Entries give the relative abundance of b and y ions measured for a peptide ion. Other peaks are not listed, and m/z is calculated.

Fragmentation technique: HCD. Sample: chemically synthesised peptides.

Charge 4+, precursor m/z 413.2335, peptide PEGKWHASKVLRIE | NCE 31
148.060 10 y1
206.613 1 b4++
227.103 14 b2
253.169 5 y6+++
261.145 4 y2
265.668 2 y4++
284.124 3 b3
315.203 4 y5++
341.179 7 b9+++
351.545 5 y9+++
368.182 8 b6++
374.201 7 b10+++
379.250 5 y6++
403.701 6 b7++
412.219 4 b4
413.572 2 y10+++
417.246 28 y3
422.766 5 y7++
447.217 6 b8++
458.285 12 y8++
463.930 9 b12+++
475.277 21 y12+++
511.264 15 b9++
518.291 12 y13+++
526.814 21 y9++
530.330 100 y4
560.799 2 b10++
598.298 2 b5
619.854 18 y10++
629.398 39 y5
712.412 4 y12++
735.357 2 b6
757.493 6 y6
806.394 2 b7
844.525 11 y7
893.426 2 b8
915.562 6 y8

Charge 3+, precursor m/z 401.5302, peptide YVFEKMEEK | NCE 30
147.113 45 y1
263.139 20 b2
276.155 40 y2
332.670 10 y5++
397.192 8 y6++
405.198 21 y3
470.726 100 y7++
520.260 19 y8++
536.238 76 y4
664.333 92 y5
793.376 78 y6
940.444 29 y7

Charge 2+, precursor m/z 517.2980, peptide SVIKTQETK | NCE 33
147.113 27 y1
187.108 100 b2
248.160 41 y2
300.192 7 b3
367.706 15 y6++
377.203 7 y3
424.248 40 y7++
428.287 1 b4
473.782 9 y8++
505.262 12 y4
529.334 4 b5
606.309 85 y5
657.393 4 b6
734.404 84 y6
786.436 9 b7
847.488 83 y7
887.483 3 b8

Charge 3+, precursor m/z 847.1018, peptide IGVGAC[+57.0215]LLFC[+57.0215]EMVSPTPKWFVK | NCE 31
147.113 40 y1
171.113 46 b2
197.128 16 y3++
246.181 12 y2
270.181 9 b3
327.203 11 b4
393.250 15 y3
398.240 5 b5
501.792 7 y8++
545.308 22 y9++
558.270 11 b6
579.329 22 y4
594.842 6 y10++
660.363 6 y11++
671.354 20 b7
724.884 12 y12++
784.439 25 b8
804.477 53 y6
804.899 23 y13++
878.433 54 y14++
905.524 11 y7
931.507 15 b9
934.976 37 y15++
991.518 32 y16++
1002.577 87 y8
1071.533 27 y17++
1089.609 100 y9
1107.051 12 y18++
1135.562 47 y19++
1188.678 32 y10
1213.607 16 y21++
1220.580 24 b11
1319.718 14 y11
1351.621 7 b12
1448.761 15 y12
1608.791 16 y13
1755.860 16 y14

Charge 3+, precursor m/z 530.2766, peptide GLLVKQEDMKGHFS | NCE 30
106.050 20 y1
171.113 49 b2
253.118 41 y2
284.197 64 b3
288.150 6 y5++
353.671 81 y6++
383.265 12 b4
390.177 7 y3
411.184 8 y7++
442.248 1 b8++
447.199 22 y4
475.705 1 y8++
511.360 2 b5
539.735 13 y9++
575.294 23 y5
603.782 100 y10++
639.419 5 b6
653.316 80 y11++
668.856 81 b12++
706.334 11 y6
709.858 82 y12++
742.390 2 b13++
768.461 3 b7
821.361 7 y7
883.488 20 b8
950.404 8 y8
1014.529 1 b9
1078.462 12 y9
1206.557 4 y10

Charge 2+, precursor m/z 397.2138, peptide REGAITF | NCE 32
166.086 100 y1
267.134 34 y2
314.674 7 b6++
343.172 7 b3
414.210 86 b4
527.294 83 b5
628.341 30 b6